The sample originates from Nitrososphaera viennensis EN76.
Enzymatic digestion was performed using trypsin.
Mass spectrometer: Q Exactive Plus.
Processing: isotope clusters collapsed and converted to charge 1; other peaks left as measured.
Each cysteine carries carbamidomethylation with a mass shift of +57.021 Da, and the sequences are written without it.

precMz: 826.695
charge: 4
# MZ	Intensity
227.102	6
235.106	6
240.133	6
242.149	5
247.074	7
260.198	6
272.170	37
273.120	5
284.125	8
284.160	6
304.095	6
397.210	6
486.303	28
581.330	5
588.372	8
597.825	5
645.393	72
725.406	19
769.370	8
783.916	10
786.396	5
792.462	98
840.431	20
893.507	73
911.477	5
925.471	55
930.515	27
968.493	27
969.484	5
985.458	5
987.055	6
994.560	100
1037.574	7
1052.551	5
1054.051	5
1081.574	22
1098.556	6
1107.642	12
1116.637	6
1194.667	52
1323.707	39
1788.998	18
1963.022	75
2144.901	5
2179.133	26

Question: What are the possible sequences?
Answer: NVNRLQDAGLIEKDPEGIFSLTTFGNTIIK (firm)

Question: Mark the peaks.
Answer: 260.20 y(2), 588.37 y(5), 645.39 y(6), 792.46 y(7), 893.51 y(8), 994.56 y(9), 1107.64 y(10), 725.41 b(6), 840.43 b(7), 911.48 b(8), 968.49 b(9), 1081.57 b(10), 1194.67 b(11), 597.83 b(11)²⁺, 1323.71 b(12), 783.92 b(14)²⁺, 925.47 b(17)²⁺, 1963.02 b(18), 2179.13 b(20)-H2O, 227.10 internal-PE, 235.11 internal-FS, 242.15 internal-LQ, 273.12 internal-GNT, 284.13 internal-PEG, 397.21 internal-PEGI

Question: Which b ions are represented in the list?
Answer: b6, b7, b8, b9, b10, b11, b12, b14, b17 and b18.

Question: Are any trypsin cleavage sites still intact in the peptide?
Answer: 2 (after R4 and K13).

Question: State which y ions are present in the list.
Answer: y2, y5, y6, y7, y8, y9 and y10.

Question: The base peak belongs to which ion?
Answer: Peak m/z 994.560 -> y(9): the last 9 residues (TTFGNTIIK), charge 1+.